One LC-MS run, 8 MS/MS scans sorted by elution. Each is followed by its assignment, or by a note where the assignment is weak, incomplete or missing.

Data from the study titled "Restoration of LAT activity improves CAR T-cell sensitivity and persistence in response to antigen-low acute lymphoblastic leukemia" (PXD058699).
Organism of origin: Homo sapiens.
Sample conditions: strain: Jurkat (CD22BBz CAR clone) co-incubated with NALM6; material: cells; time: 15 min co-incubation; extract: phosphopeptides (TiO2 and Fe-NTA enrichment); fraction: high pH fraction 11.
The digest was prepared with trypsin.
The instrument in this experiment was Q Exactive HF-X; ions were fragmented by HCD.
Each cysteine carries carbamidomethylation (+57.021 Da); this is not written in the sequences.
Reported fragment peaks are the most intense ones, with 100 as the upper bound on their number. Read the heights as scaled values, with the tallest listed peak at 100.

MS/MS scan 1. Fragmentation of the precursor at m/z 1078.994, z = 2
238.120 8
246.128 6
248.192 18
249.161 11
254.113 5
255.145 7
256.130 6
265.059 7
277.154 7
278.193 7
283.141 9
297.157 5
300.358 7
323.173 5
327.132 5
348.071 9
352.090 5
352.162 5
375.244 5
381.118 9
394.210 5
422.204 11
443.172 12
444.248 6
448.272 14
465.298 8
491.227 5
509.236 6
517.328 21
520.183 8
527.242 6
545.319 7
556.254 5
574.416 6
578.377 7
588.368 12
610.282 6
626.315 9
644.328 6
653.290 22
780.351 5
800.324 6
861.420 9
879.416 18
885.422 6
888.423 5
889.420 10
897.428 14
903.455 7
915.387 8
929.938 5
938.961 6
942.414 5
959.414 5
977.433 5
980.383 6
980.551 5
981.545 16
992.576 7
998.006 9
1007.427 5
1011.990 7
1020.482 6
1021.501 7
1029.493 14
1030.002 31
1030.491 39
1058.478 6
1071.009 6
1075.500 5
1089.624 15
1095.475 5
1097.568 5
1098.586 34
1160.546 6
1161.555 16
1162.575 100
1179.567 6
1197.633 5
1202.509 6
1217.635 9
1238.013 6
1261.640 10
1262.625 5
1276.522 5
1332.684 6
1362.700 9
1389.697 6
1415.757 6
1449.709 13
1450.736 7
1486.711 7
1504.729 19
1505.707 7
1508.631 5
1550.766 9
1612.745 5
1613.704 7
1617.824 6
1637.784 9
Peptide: S(+79.97)PSPASTSTVPNM(+15.99)TDAPTAPK(+4.03)
Match probability: 95%
Close rivals: n/a
Chemical formula: C86H138[2H]4N23O37PS; From protein: Little elongation complex subunit 2 (ICE2, Q659A1); Measured neutral mass: 2155.973 Da
Peak assignments: 248.19 -> y2; 517.33 -> y5; 588.37 -> y6; 1162.58 -> y11; 1261.64 -> y12; 1362.70 -> y13; 1449.71 -> y14; 1550.77 -> y15; 1637.78 -> y16; 903.46 -> y18++; 265.06 -> b2; 352.09 -> b3; 520.18 -> b5; 254.11 -> b3-H3PO4; 422.20 -> b5-H3PO4; 509.24 -> b6-H3PO4; 610.28 -> b7-H3PO4; 897.43 -> b10-H3PO4; 1030.00 -> p-H3PO4++; 238.12 -> internal SPA-H2O; 256.13 -> internal SPA

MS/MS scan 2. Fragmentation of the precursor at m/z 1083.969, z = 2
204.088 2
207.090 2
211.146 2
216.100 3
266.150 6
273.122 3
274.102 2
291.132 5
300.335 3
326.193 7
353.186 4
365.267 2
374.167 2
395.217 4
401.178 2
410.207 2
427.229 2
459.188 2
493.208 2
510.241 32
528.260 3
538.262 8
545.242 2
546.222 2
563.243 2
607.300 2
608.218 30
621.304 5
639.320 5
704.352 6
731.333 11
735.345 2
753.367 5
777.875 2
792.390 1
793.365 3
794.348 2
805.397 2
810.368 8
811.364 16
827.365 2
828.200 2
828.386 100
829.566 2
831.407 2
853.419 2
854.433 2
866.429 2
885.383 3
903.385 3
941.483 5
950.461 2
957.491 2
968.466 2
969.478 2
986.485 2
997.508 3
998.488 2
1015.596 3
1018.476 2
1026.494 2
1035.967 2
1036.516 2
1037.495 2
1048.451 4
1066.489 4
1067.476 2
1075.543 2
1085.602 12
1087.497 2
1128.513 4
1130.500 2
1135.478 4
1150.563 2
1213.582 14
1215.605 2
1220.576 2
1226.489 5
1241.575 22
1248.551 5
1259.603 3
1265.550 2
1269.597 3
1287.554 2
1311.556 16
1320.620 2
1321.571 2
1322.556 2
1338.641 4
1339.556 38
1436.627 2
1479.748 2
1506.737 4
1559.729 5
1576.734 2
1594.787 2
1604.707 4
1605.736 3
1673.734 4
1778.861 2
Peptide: R(+6.02)YS(+79.97)DPPTYCLPPASGQTNG
Match probability: 99%
Close rivals: n/a
Chemical formula: C83[13C]6H134N25O34PS; From protein: Unconventional myosin-IXb (MYO9B, Q13459); Measured neutral mass: 2165.923 Da
Peak assignments: 291.13 -> y3; 563.24 -> y6; 731.33 -> y8; 828.39 -> y9; 941.48 -> y10; 1559.73 -> y15; 326.19 -> b2; 608.22 -> b4; 903.39 -> b7; 1226.49 -> b9; 1339.56 -> b10; 1436.63 -> b11; 1604.71 -> b13; 273.12 -> y3-H2O; 274.10 -> y3-NH3; 401.18 -> y4-H2O; 459.19 -> y5-NH3; 545.24 -> y6-H2O; 546.22 -> y6-NH3; 810.37 -> y9-H2O; 811.36 -> y9-NH3; 395.22 -> b3-H3PO4; 510.24 -> b4-H3PO4; 607.30 -> b5-H3PO4; 704.35 -> b6-H3PO4; 805.40 -> b7-H3PO4; 885.38 -> b7-H2O; 968.47 -> b8-H3PO4; 1048.45 -> b8-H2O; 1128.51 -> b9-H3PO4; 1241.58 -> b10-H3PO4; 1321.57 -> b10-H2O; 1322.56 -> b10-NH3; 621.30 -> b10-H3PO4++; 1338.64 -> b11-H3PO4; 1506.74 -> b13-H3PO4; 794.35 -> b13-NH3++; 1673.73 -> b14-H2O; 1778.86 -> b16-H3PO4; 1311.56 -> a10; 211.15 -> internal LP; 216.10 -> internal TN; 266.15 -> internal PPA; 353.19 -> internal PPAS; 374.17 -> internal SGQT; 410.21 -> internal PPASG

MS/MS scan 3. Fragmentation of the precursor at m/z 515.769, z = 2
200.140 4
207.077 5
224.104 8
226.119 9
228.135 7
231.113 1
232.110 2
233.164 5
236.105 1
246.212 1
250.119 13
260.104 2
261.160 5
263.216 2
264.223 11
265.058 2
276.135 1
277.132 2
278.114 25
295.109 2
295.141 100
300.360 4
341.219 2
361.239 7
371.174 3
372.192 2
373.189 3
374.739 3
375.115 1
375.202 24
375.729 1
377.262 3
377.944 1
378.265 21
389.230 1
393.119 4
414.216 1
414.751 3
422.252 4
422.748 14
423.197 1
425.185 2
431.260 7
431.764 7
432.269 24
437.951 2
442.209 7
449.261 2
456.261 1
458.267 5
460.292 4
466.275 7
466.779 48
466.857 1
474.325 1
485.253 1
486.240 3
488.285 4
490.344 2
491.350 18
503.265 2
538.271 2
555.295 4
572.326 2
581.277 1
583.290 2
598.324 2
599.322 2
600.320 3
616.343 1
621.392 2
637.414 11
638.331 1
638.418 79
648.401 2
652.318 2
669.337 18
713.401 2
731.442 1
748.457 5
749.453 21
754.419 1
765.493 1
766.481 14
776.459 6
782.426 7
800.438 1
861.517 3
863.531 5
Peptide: S(+79.97)PQFINLK(+4.03)
Match probability: 99%
Close rivals: n/a
Chemical formula: C44H68[2H]4N11O15P; From protein: PHD finger protein 3 (PHF3, Q92576); Measured neutral mass: 1029.523 Da
Peak assignments: 264.22 -> y2; 378.27 -> y3; 491.35 -> y4; 638.42 -> y5; 766.48 -> y6; 863.53 -> y7; 432.27 -> y7++; 265.06 -> b2; 393.12 -> b3; 246.21 -> y2-H2O; 361.24 -> y3-NH3; 474.33 -> y4-NH3; 621.39 -> y5-NH3; 749.45 -> y6-NH3; 295.14 -> b3-H3PO4; 442.21 -> b4-H3PO4; 555.30 -> b5-H3PO4; 669.34 -> b6-H3PO4; 782.43 -> b7-H3PO4; 466.78 -> p-H3PO4++; 200.14 -> internal IN-CO; 226.12 -> internal PQ; 228.14 -> internal IN; 233.16 -> internal FI-CO; 261.16 -> internal FI; 276.14 -> internal QF; 341.22 -> internal INL; 373.19 -> internal PQF; 375.20 -> internal FIN; 488.29 -> internal FINL; 503.27 -> internal QFIN; 713.40 -> internal PQFINL

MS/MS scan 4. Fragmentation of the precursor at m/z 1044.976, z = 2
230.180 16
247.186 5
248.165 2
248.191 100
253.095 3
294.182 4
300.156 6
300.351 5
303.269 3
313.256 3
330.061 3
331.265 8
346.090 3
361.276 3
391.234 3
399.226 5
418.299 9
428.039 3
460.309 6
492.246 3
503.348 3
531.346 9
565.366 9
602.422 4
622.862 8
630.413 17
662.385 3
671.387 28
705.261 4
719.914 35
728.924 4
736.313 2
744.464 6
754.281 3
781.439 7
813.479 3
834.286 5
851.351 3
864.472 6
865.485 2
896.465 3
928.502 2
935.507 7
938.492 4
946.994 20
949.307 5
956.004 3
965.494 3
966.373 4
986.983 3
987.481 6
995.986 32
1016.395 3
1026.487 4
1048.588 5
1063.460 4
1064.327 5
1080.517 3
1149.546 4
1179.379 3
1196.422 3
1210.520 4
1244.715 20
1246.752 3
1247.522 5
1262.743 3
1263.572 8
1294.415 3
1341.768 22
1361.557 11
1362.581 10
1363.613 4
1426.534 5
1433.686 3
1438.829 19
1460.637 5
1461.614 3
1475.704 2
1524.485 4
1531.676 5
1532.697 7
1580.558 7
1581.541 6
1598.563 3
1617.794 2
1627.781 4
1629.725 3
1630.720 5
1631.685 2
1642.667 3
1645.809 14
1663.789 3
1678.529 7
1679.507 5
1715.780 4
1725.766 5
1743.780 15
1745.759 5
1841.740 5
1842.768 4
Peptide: K(+4.03)VVEAVNS(+79.97)DS(+79.97)DSEFGIPK(+4.03)
Match probability: 99%
Close rivals: n/a
Chemical formula: C83H127[2H]8N21O37P2; From protein: DNA topoisomerase 2-beta (TOP2B, Q02880); Measured neutral mass: 2087.937 Da
Peak assignments: 248.19 -> y2; 361.28 -> y3; 418.30 -> y4; 565.37 -> y5; 781.44 -> y7; 896.47 -> y8; 1063.46 -> y9; 331.27 -> b3; 460.31 -> b4; 531.35 -> b5; 630.41 -> b6; 744.46 -> b7; 1026.49 -> b9; 1841.74 -> b16; 230.18 -> y2-H2O; 965.49 -> y9-H3PO4; 1080.52 -> y10-H3PO4; 1247.52 -> y11-H3PO4; 1361.56 -> y12-H3PO4; 1460.64 -> y13-H3PO4; 1531.68 -> y14-H3PO4; 313.26 -> b3-H2O; 813.48 -> b8-H3PO4; 928.50 -> b9-H3PO4; 1210.52 -> b11-H3PO4; 754.28 -> b13-NH3++; 1630.72 -> b15-H3PO4; 1743.78 -> b16-H3PO4; 303.27 -> a3; 503.35 -> a5; 602.42 -> a6; 995.99 -> p-H3PO4++; 300.16 -> internal VEA; 399.23 -> internal VVEA

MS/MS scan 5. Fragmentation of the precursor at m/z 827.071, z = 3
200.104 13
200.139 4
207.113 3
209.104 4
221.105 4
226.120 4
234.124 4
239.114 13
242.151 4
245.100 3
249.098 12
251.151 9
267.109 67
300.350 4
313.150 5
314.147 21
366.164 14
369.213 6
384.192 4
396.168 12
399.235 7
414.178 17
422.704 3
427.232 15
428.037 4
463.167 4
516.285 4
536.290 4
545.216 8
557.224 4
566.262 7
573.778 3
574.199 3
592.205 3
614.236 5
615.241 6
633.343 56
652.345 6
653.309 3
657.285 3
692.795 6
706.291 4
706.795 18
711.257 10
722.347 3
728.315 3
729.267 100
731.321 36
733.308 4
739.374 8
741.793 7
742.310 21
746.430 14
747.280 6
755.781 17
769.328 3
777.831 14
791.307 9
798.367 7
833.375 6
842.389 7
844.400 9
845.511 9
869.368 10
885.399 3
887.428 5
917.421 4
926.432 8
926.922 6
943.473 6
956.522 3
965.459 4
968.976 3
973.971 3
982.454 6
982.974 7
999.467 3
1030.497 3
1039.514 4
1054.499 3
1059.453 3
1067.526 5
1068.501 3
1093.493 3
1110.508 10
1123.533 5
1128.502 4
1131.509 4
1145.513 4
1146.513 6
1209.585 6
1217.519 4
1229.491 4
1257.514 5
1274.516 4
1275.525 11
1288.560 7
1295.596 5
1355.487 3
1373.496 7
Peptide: AQNLPQSPENTDLQVIPGSQT(+79.97)R(+6.02)
Match probability: 50%
Close rivals: AQNLPQSPENTDLQVIPGS(+79.97)QTR(+6.02), 45%
The fragments leave the site open.
From protein: Metal transporter CNNM3 (CNNM3, Q8NE01); Measured neutral mass: 2478.191 Da
Peak assignments under the best match: 731.32 -> y6; 366.16 -> y6++; 844.40 -> y7; 422.70 -> y7++; 943.47 -> y8; 200.10 -> b2; 314.15 -> b3; 427.23 -> b4; 652.35 -> b6; 739.37 -> b7; 965.46 -> b9; 1295.60 -> b12; 536.29 -> y5-H3PO4; 633.34 -> y6-H3PO4; 746.43 -> y7-H3PO4; 1054.50 -> y9-NH3; 722.35 -> b7-NH3; 399.24 -> a4; 313.15 -> internal PQS; 557.22 -> internal PENTD

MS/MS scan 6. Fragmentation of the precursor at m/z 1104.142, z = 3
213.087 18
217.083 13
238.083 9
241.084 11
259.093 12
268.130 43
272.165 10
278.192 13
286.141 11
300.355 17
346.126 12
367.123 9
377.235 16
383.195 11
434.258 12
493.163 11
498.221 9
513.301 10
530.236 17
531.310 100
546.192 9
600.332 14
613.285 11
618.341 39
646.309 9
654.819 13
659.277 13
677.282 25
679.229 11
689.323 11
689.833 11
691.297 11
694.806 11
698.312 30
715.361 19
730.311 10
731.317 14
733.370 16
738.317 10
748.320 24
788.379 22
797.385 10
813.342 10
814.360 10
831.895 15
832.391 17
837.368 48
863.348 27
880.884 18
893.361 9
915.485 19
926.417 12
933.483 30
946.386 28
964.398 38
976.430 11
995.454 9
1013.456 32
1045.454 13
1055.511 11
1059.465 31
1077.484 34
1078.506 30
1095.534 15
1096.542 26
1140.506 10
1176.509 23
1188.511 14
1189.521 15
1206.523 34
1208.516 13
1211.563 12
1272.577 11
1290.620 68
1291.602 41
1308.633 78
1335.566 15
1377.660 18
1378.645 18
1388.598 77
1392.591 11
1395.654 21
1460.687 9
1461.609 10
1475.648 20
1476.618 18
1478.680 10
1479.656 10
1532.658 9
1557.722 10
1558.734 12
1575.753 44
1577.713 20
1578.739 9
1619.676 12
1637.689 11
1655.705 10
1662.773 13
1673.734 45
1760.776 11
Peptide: ALSEEM(+15.99)ADTLEEGSASPTSPDYSLDS(+79.97)PGPEK(+4.03)
Match probability: 80%
Close rivals: ALSEEM(+15.99)ADTLEEGSASPTSPDYS(+79.97)LDSPGPEK(+4.03), 10%; ALSEEM(+15.99)ADTLEEGSASPTS(+79.97)PDYSLDSPGPEK(+4.03), 10%
The fragments leave the site open.
From protein: SAM and SH3 domain-containing protein 3 (SASH3, O75995); Measured neutral mass: 3309.404 Da
Peak assignments under the best match: 377.24 -> y3; 434.26 -> y4; 531.31 -> y5; 698.31 -> y6; 813.34 -> y7; 926.42 -> y8; 1013.46 -> y9; 1176.51 -> y10; 1388.60 -> y12; 694.81 -> y12++; 1475.65 -> y13; 738.32 -> y13++; 1673.73 -> y15; 837.37 -> y15++; 1760.78 -> y16; 880.88 -> y16++; 272.17 -> b3; 677.28 -> b6; 748.32 -> b7; 863.35 -> b8; 964.40 -> b9; 1077.48 -> b10; 1206.52 -> b11; 1335.57 -> b12; 1392.59 -> b13; 1637.69 -> b16; 513.30 -> y5-H2O; 600.33 -> y6-H3PO4; 715.36 -> y7-H3PO4; 915.49 -> y9-H3PO4; 995.45 -> y9-H2O; 498.22 -> y9-H2O++; 1290.62 -> y12-H3PO4; 1377.66 -> y13-H3PO4; 689.32 -> y13-H3PO4++; 1478.68 -> y14-H3PO4; 1575.75 -> y15-H3PO4; 1655.71 -> y15-H2O; 788.38 -> y15-H3PO4++; 1662.77 -> y16-H3PO4; 831.90 -> y16-H3PO4++; 383.20 -> b4-H2O; 613.29 -> b6-CH4SO; 659.28 -> b6-H2O; 730.31 -> b7-H2O; 946.39 -> b9-H2O; 1059.47 -> b10-H2O; 1188.51 -> b11-H2O; 1461.61 -> b14-H2O; 1532.66 -> b15-H2O; 1619.68 -> b16-H2O; 213.09 -> internal PD; 217.08 -> internal SE; 241.08 -> internal EE-H2O; 259.09 -> internal EE; 268.13 -> internal SPT-H2O; 286.14 -> internal SPT; 346.13 -> internal SEE; 493.16 -> internal SEEM(+15.99); 691.30 -> internal PDYSLD; 832.39 -> y16-H3PO4++ iso1; 1189.52 -> b11-H2O iso1

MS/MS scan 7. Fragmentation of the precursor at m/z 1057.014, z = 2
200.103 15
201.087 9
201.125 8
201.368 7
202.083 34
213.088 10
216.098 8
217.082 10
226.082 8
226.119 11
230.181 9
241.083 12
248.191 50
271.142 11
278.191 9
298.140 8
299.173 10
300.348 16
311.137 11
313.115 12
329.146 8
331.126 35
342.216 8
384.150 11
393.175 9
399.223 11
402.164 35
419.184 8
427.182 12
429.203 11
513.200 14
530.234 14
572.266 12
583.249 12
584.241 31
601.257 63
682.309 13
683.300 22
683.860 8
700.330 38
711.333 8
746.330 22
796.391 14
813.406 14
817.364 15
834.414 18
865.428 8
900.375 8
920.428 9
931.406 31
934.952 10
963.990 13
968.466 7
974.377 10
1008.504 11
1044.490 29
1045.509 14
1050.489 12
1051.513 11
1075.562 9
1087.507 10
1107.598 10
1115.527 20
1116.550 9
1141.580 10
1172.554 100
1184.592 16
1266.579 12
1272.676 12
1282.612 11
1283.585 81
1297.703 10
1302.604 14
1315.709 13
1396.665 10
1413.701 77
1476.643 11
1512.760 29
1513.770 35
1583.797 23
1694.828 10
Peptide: NSEAQAVIQGALNASETT(+79.97)PK(+4.03)
Match probability: 98%
Close rivals: n/a
Chemical formula: C84H138[2H]4N25O36P; From protein: Neuron navigator 1 (NAV1, Q8NEY1); Measured neutral mass: 2112.013 Da
Peak assignments: 248.19 -> y2; 429.20 -> y3; 746.33 -> y6; 817.36 -> y7; 931.41 -> y8; 1044.49 -> y9; 1115.53 -> y10; 1172.55 -> y11; 1413.70 -> y13; 1512.76 -> y14; 202.08 -> b2; 331.13 -> b3; 402.16 -> b4; 601.26 -> b6; 700.33 -> b7; 813.41 -> b8; 230.18 -> y2-H2O; 1282.61 -> y12-H2O; 1283.59 -> y12-NH3; 1315.71 -> y13-H3PO4; 1396.67 -> y13-NH3; 1694.83 -> y16-NH3; 313.12 -> b3-H2O; 384.15 -> b4-H2O; 513.20 -> b5-NH3; 583.25 -> b6-H2O; 584.24 -> b6-NH3; 682.31 -> b7-H2O; 683.30 -> b7-NH3; 796.39 -> b8-NH3; 1051.51 -> b11-H2O; 200.10 -> internal AQ; 201.09 -> internal EA; 217.08 -> internal SE; 271.14 -> internal AQA; 299.17 -> internal QAV; 311.14 -> internal EAQ-H2O; 329.15 -> internal EAQ; 1513.77 -> y14 iso1

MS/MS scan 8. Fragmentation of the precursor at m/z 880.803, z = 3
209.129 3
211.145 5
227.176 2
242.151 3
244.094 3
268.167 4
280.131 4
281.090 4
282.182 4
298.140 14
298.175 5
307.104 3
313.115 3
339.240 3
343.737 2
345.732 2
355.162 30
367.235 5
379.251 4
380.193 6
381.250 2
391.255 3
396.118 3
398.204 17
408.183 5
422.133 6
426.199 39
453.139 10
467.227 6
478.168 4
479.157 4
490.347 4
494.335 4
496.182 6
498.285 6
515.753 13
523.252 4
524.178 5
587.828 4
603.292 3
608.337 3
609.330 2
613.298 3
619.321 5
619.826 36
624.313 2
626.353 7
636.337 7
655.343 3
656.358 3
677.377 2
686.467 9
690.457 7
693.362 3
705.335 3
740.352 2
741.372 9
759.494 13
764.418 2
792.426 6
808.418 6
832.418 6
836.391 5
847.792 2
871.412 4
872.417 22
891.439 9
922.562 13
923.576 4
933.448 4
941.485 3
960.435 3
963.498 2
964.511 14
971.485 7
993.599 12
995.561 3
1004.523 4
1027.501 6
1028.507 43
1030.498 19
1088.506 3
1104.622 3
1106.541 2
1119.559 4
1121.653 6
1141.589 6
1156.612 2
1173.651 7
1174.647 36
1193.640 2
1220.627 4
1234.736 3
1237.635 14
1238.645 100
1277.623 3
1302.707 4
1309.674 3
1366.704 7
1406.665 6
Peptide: K(+4.03)EEENASVIDSAELQAYPALVVEK(+4.03)
Match probability: 90%
Close rivals: n/a
Chemical formula: C115H178[2H]8N28O42; From protein: DNA-dependent protein kinase catalytic subunit (PRKDC, P78527); Measured neutral mass: 2639.387 Da
Peak assignments: 379.25 -> y3; 759.49 -> y7; 922.56 -> y8; 993.60 -> y9; 1121.65 -> y10; 1234.74 -> y11; 705.34 -> b6; 891.44 -> b8; 1004.52 -> b9; 1119.56 -> b10; 1277.62 -> b12; 1406.67 -> b13; 1104.62 -> y10-NH3